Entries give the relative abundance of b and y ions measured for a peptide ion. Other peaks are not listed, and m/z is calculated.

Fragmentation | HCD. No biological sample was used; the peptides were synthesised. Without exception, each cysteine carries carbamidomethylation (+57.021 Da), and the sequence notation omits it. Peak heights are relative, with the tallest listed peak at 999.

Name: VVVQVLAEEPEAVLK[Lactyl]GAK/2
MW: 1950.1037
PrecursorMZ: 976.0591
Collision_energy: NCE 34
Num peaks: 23
147.113 49 y1
199.144 623 b2
218.150 31 y2
275.171 188 y3
298.213 216 b3
426.271 612 b4
475.287 416 y4
492.790 26 y9^2
525.340 236 b5
588.372 390 y5
638.424 68 b6
687.440 120 y6
709.461 40 b7
758.477 174 y7
887.520 37 y8
967.546 18 b9
984.572 999 y9
1113.615 309 y10
1242.658 443 y11
1313.695 584 y12
1426.779 531 y13
1525.847 152 y14
1653.906 30 y15

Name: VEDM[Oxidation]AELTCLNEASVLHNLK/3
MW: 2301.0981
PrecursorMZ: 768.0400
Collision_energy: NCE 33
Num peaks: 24
147.113 219 y1
229.118 536 b2
260.197 149 y2
312.695 36 y5^2
344.145 548 b3
374.240 497 y3
405.745 84 y7^2
441.264 68 y8^2
491.181 148 b4
505.785 85 y9^2
511.299 914 y4
562.218 109 b5
562.807 68 y10^2
619.349 35 y11^2
624.383 829 y5
691.260 281 b6
723.451 325 y6
804.344 200 b7
810.483 977 y7
881.520 999 y8
905.392 93 b8
1010.563 577 y9
1124.606 957 y10
1237.690 445 y11

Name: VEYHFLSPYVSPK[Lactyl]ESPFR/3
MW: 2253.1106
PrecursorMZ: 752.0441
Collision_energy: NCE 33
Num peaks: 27
175.119 72 y1
229.118 35 b2
322.187 8 y2
418.219 23 y6^2
419.240 71 y3
438.716 11 b7^2
466.745 692 y7^2
487.243 117 b8^2
506.272 241 y4
510.261 147 y8^2
529.241 114 b4
568.774 16 b9^2
618.308 9 b10^2
635.315 256 y5
661.824 11 b11^2
676.309 169 b5
789.393 175 b6
835.431 207 y6
876.425 307 b7
932.484 999 y7
973.478 23 b8
1019.516 630 y8
1118.584 104 y9
1136.541 311 b9
1235.609 45 b10
1281.647 21 y10
1322.642 26 b11

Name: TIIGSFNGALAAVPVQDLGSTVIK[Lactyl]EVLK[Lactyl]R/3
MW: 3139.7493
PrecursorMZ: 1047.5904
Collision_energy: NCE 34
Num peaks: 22
175.119 671 y1
215.139 259 b2
375.235 533 y2
488.319 371 y3
587.388 361 y4
716.430 486 y5
861.446 163 b9
916.546 747 y6
974.531 94 b10
1029.630 999 y7
1045.568 74 b11
1048.602 514 y18^2
1116.605 90 b12
1128.699 467 y8
1215.673 259 b13
1229.746 249 y9
1316.778 334 y10
1373.800 860 y11
1486.884 203 y12
1601.911 267 y13
1729.969 102 y14
1926.091 173 y16

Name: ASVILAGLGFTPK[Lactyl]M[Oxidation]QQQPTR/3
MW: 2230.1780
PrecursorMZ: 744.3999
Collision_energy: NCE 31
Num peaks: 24
175.119 977 y1
258.145 830 b3
371.229 377 b4
373.219 682 y3
484.313 739 b5
501.278 765 y4
552.777 179 y8^2
601.303 999 y9^2
612.372 284 b7
629.337 361 y5
651.827 433 y10^2
725.456 138 b8
757.395 305 y6
782.477 253 b9
810.414 210 y13^2
874.443 103 y15^2
904.431 181 y7
978.517 128 b18^2
1104.547 25 y8
1127.646 61 b12
1201.599 656 y9
1302.647 42 y10
1449.715 170 y11
1676.842 63 y14

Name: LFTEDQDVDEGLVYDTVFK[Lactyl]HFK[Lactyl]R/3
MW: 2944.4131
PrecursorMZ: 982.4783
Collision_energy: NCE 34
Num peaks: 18
175.119 649 y1
261.160 669 b2
375.235 193 y2
522.303 233 y3
659.362 710 y4
742.880 241 y10^2
792.414 129 y11^2
859.478 288 y5
877.467 167 y13^2
941.989 236 y14^2
999.502 254 y15^2
1006.547 564 y6
1049.036 100 y16^2
1105.615 272 y7
1206.663 500 y8
1321.690 577 y9
1484.753 999 y10
1583.822 384 y11

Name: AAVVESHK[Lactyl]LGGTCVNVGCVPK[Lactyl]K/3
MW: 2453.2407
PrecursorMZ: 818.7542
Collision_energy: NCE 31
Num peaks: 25
143.081 117 b2
147.113 283 y1
242.150 224 b3
341.218 69 b4
347.229 355 y2
444.282 999 y3
447.738 35 b8^2
504.280 19 b9^2
532.790 18 b10^2
543.350 148 y4
557.293 175 b6
561.301 41 b11^2
611.825 53 b12^2
694.352 58 b7
724.355 36 y13^2
741.375 24 b14^2
760.402 867 y6
876.441 45 b17^2
894.468 125 b8
1007.552 288 b9
1064.573 80 b10
1121.595 109 b11
1154.575 3 b21^2
1222.643 60 b12
2108.026 7 b20

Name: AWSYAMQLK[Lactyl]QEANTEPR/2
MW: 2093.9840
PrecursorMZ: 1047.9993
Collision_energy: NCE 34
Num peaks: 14
175.119 240 y1
258.124 274 b2
272.172 999 y2
345.156 101 b3
502.262 108 y4
616.305 129 y5
687.342 229 y6
816.385 288 y7
944.443 377 y8
1144.559 717 y9
1257.643 696 y10
1385.702 416 y11
1516.742 398 y12
1587.780 217 y13

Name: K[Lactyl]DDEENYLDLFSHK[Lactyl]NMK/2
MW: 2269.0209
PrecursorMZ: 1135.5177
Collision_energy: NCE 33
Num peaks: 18
147.113 408 y1
278.153 213 y2
316.150 625 b2
392.196 227 y3
431.177 999 b3
560.220 480 b4
592.312 523 y4
689.262 310 b5
729.371 468 y5
803.305 229 b6
816.403 745 y6
963.472 600 y7
966.369 249 b7
1076.556 620 y8
1191.583 843 y9
1304.667 788 y10
1467.730 390 y11
1581.773 234 y12

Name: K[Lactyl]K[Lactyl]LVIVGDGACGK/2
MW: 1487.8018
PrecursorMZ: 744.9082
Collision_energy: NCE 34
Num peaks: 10
147.113 92 y1
204.134 131 y2
364.165 33 y3
401.239 999 b2
413.276 180 b6^2
492.223 124 y5
514.324 896 b3
613.392 329 b4
664.272 173 y7
726.476 96 b5

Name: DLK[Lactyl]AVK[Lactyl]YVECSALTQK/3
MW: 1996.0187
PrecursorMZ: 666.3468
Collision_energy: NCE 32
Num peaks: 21
138.089 39 y2^2
147.113 330 y1
229.118 380 b2
275.171 216 y2
324.190 39 y6^2
376.219 799 y3
400.232 411 b6^2
429.234 954 b3
481.763 77 b7^2
489.303 366 y4
500.271 865 b4
531.297 48 b8^2
560.340 276 y5
599.340 999 b5
647.372 664 y6
719.350 4 b11^2
749.385 3 y12^2
799.456 768 b6
936.445 34 y8
962.519 411 b7
1061.588 66 b8